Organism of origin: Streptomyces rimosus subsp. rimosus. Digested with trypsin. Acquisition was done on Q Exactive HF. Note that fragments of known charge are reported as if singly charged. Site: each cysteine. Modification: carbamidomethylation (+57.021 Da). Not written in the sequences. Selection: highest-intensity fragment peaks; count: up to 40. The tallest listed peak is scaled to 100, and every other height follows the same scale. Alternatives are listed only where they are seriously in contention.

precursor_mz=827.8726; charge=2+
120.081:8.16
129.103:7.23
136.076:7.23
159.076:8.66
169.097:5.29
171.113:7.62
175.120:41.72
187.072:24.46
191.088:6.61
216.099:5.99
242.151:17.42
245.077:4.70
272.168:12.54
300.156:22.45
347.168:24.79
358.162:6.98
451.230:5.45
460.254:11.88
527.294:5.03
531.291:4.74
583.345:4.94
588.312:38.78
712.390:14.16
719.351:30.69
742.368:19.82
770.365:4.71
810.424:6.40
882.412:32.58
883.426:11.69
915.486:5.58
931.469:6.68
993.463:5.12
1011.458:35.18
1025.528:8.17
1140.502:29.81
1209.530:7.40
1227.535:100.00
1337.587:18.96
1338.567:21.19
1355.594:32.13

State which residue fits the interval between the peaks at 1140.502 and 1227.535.
Observed difference: 87.033. Matching residue: serine (S). Residue mass: 87.032.

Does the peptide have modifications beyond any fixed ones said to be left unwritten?
Modifications to report: none.

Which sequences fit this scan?
#1 DAIQSEEYMGAIGDR (prob. 99%)

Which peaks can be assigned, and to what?
1227.535 y(11); 175.120 y(1); 588.312 y(6); 1011.458 y(9); 882.412 y(8); 1355.594 y(12); 719.351 y(7); 1140.502 y(10); 347.168 y(3); 187.072 b(2); 300.156 b(3); 1338.567 y(12)-NH3; 1337.587 y(12)-H2O; 242.151 int. IQ; 460.254 y(4); 159.076 a(2); 171.113 int. IG; 1209.530 y(11)-H2O; 136.076 Imm-Y; 216.099 int. QS; 531.291 y(5); 770.365 y(14) 2+